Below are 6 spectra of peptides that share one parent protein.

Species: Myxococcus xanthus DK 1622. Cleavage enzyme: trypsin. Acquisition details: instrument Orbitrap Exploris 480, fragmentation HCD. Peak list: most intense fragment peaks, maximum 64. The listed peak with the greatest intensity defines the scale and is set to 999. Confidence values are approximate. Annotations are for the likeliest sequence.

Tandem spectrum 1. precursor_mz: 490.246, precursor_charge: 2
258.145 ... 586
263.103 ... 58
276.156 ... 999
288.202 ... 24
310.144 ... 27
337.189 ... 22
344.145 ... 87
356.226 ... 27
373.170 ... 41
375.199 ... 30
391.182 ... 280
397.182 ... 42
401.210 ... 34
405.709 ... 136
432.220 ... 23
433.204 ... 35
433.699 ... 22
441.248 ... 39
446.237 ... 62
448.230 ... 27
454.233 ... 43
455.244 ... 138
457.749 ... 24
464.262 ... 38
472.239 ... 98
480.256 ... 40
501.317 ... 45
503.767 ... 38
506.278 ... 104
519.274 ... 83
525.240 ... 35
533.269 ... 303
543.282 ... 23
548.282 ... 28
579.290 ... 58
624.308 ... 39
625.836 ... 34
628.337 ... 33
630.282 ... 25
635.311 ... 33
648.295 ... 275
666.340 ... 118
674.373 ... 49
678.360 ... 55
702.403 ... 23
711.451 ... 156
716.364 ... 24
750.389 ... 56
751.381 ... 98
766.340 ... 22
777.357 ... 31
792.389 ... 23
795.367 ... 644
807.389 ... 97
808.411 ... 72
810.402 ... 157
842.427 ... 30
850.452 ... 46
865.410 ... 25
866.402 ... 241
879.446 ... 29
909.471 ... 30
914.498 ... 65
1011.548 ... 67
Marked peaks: 375.199 -> y3 +EAR | 446.237 -> y4 +A | 533.269 -> y5 +S | 648.295 -> y6 +D | 795.367 -> y7 +F | 866.402 -> y8 +A | 630.282 -> y6-H2O | 777.357 -> y7-H2O
ID: LAFDSAEAR
Assignment confidence: 99%

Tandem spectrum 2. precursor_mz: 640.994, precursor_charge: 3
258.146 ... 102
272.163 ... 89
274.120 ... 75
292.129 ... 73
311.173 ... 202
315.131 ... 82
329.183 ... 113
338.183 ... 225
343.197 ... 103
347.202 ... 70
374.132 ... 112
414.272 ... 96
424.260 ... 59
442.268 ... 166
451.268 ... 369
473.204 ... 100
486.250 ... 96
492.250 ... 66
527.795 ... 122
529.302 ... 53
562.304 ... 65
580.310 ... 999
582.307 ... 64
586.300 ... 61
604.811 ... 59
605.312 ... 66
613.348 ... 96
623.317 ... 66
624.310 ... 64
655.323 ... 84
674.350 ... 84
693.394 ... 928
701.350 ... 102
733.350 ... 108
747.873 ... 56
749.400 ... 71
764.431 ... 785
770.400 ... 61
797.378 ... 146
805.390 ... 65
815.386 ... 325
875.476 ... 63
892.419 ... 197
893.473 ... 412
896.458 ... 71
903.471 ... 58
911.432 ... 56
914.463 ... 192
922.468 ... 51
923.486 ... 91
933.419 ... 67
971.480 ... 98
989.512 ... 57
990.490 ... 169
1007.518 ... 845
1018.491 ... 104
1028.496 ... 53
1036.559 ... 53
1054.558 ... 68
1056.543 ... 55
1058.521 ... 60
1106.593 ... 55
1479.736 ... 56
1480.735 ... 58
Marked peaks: 338.183 -> y2 +YR | 451.268 -> y3 +L | 580.310 -> y4 +E | 693.394 -> y5 +I | 347.202 -> y5++ | 764.431 -> y6 +A | 893.473 -> y7 +E | 1007.518 -> y8 +N | 1106.593 -> y9 +V | 1479.736 -> y13 | 258.146 -> b3 +VAS | 329.183 -> b4 +A | 442.268 -> b5 +L | 529.302 -> b6 +S | 701.350 -> b8 +GD | 815.386 -> b9 +N | 914.463 -> b10 +V | 1028.496 -> b11 +N | 562.304 -> y4-H2O | 875.476 -> y7-H2O | 989.512 -> y8-H2O | 990.490 -> y8-NH3 | 311.173 -> b4-H2O | 424.260 -> b5-H2O | 797.378 -> b9-H2O | 896.458 -> b10-H2O | 414.272 -> a5 | 272.163 -> int(SAL) | 315.131 -> int(NEA) | 343.197 -> int(ASAL) | 374.132 -> int(SGDN) | 1480.735 -> y13 M+1
ID: VASALSGDNVNEAIELYR
Assignment confidence: 99%

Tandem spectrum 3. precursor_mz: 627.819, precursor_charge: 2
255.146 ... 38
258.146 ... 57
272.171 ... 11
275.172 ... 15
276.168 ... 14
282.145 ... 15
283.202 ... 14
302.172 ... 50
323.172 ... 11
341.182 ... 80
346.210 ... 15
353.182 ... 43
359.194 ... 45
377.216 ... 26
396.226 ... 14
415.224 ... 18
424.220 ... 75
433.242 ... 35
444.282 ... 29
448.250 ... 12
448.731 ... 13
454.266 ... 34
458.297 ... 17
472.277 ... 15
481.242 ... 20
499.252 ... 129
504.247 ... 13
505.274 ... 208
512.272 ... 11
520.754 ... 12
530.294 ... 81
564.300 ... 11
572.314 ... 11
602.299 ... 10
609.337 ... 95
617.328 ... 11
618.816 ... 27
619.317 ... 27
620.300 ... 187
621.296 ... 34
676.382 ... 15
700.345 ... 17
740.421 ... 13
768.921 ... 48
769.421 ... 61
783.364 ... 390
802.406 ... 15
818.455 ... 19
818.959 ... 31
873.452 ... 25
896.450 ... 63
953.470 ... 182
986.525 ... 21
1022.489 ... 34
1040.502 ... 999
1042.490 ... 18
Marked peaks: 276.168 -> y2 +TR | 377.216 -> y3 +T | 448.250 -> y4 +A | 505.274 -> y5 +G | 620.300 -> y6 +D | 783.364 -> y7 +Y | 896.450 -> y8 +L | 448.731 -> y8++ | 953.470 -> y9 +G | 1040.502 -> y10 +S | 520.754 -> y10++ | 302.172 -> b3 +TIS | 359.194 -> b4 +G | 472.277 -> b5 +L | 1022.489 -> y10-H2O | 341.182 -> b4-H2O | 454.266 -> b5-H2O | 617.328 -> b6-H2O | 444.282 -> a5 | 618.816 -> prec-H2O++ | 258.146 -> int(ISG) | 619.317 -> prec-H2O++ M+1
ID: TISGLYDGATTR
Assignment confidence: 99%

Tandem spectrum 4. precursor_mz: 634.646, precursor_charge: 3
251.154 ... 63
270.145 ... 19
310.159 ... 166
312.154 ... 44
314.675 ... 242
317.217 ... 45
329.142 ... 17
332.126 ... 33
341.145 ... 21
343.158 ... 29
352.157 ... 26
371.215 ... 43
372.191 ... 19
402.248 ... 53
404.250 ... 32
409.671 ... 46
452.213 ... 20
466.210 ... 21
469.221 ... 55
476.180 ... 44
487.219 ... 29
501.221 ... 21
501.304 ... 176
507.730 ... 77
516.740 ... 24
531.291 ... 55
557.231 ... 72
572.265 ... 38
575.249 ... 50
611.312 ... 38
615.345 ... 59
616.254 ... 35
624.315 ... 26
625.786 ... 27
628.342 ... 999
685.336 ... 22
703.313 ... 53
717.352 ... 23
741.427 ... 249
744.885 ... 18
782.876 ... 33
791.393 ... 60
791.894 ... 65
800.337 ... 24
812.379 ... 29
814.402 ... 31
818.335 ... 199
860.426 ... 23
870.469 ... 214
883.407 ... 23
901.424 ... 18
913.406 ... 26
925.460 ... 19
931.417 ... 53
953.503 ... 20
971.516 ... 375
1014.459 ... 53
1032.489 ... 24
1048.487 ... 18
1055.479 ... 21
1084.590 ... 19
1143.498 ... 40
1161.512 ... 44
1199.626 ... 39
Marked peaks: 402.248 -> y3 +NLR | 531.291 -> y4 +E | 628.342 -> y5 +P | 314.675 -> y5++ | 741.427 -> y6 +L | 371.215 -> y6++ | 870.469 -> y7 +E | 971.516 -> y8 +T | 1084.590 -> y9 +I | 1199.626 -> y10 +D | 332.126 -> b3 +MAE | 476.180 -> b5 +GS | 575.249 -> b6 +V | 703.313 -> b7 +Q | 818.335 -> b8 +D | 931.417 -> b9 +I | 1161.512 -> b11 +TE | 611.312 -> y5-NH3 | 953.503 -> y8-H2O | 913.406 -> b9-H2O | 1014.459 -> b10-H2O | 1143.498 -> b11-H2O | 341.145 -> int(PEN) | 372.191 -> int(GSVQ)
ID: MAEGSVQDITELPENLR
Assignment confidence: 99%

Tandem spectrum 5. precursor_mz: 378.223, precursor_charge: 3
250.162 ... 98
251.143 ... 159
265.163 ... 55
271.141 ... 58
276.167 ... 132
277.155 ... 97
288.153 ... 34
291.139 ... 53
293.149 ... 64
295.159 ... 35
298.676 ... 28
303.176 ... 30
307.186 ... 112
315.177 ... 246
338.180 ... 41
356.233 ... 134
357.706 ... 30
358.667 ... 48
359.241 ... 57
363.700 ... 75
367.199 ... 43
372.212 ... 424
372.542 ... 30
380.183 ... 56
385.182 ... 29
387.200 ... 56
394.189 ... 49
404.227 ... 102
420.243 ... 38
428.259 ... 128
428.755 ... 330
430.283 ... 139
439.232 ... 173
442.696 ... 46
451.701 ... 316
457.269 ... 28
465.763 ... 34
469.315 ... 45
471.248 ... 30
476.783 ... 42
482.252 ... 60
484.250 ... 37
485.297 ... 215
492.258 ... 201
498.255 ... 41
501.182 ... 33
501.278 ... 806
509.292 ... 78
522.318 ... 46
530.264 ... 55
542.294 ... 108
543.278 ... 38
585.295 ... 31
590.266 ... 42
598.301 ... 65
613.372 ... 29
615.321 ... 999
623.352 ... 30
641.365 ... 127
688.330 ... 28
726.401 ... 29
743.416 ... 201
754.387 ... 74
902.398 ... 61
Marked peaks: 276.167 -> y2 +TR | 404.227 -> y3 +Q | 501.278 -> y4 +P | 251.143 -> y4++ | 615.321 -> y5 +N | 743.416 -> y6 +K | 372.212 -> y6++ | 428.755 -> y7++ +L | 485.297 -> y8++ +L | 277.155 -> b2 +YL | 387.200 -> y3-NH3 | 484.250 -> y4-NH3 | 598.301 -> y5-NH3 | 363.700 -> y6-NH3++ | 476.783 -> y8-NH3++ | 420.243 -> b7-H2O++ | 372.542 -> prec-NH3+++ | 469.315 -> int(LLKN)
ID: YLLKNPQTR
Assignment confidence: 90%

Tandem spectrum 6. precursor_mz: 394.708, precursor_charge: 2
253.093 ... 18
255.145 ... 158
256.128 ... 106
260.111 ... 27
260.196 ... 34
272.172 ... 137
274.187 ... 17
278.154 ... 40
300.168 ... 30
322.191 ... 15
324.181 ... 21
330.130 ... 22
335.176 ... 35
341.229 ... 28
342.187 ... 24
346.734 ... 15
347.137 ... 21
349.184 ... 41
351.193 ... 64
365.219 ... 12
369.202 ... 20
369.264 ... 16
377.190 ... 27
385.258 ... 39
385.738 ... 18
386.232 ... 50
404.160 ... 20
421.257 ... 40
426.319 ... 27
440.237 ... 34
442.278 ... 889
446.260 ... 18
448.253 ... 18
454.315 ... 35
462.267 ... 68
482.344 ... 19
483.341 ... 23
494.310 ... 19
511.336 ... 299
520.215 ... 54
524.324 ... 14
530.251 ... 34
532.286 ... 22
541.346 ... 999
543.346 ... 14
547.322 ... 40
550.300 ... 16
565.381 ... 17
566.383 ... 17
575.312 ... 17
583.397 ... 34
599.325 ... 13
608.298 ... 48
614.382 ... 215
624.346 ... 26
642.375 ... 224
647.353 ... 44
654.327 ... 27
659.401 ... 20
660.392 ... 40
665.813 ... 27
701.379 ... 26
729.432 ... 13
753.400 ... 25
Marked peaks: 272.172 -> y2 +PR | 385.258 -> y3 +L | 442.278 -> y4 +G | 541.346 -> y5 +V | 701.379 -> y6 +C(+57.02) | 351.193 -> y6++ | 347.137 -> b3 +SC(+57.02)V | 404.160 -> b4 +G | 255.145 -> y2-NH3 | 524.324 -> y5-NH3
ID: SC(+57.02)VGLPR
Assignment confidence: 99%
Probable co-eluting peptide: RIALGMK, charge 2, m/z 394.74; its peaks: 278.154 -> y2 | 335.176 -> y3 | 341.229 -> b3 | 454.315 -> b4 | 511.336 -> b5 | 642.375 -> b6

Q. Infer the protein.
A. Ribonucleoside-diphosphate reductase (MXAN_5057, Q1D2B1).

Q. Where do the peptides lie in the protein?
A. SCVGLPR (25-31), TISGLYDGATTR (41-52), YLLKNPQTR (148-156), VASALSGDNVNEAIELYR (169-186), LAFDSAEAR (512-520), MAEGSVQDITELPENLR (656-672).

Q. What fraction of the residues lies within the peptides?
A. 72 of 785 residues (9%).